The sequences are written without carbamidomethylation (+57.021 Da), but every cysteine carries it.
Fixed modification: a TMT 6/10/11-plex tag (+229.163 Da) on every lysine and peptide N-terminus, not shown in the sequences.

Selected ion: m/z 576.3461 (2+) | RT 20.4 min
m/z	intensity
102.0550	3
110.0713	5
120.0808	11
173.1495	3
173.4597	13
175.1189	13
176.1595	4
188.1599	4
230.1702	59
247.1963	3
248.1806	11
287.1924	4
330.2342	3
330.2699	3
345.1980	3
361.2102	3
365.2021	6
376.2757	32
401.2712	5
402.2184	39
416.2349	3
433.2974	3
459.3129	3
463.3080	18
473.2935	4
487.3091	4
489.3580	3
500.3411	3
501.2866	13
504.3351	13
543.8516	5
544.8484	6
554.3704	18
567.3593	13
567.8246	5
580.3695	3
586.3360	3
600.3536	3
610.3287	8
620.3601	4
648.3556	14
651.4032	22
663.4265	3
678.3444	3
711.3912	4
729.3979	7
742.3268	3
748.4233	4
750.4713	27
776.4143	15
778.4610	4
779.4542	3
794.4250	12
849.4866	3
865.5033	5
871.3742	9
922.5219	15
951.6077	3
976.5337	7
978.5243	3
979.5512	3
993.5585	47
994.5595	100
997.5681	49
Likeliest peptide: GDLGGFK
Match confidence: 60%
Competing matches: -
Matched peaks: 230.1702 cleaved tag, 402.2184 b2, 376.2757 y1, 750.4713 y5, 776.4143 b6, 120.0808 immonium F, 865.5033 y6, 287.1924 b1, 748.4233 a6, 487.3091 a3, 620.3601 y4-17, 580.3695 y3

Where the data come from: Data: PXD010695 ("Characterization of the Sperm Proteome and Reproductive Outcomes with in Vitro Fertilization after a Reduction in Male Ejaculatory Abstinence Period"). The sample is from Homo sapiens. The sample: material: sperm from semen; clinical group: normal. Peptides were generated by digestion with trypsin. Acquisition: HCD on Orbitrap Fusion.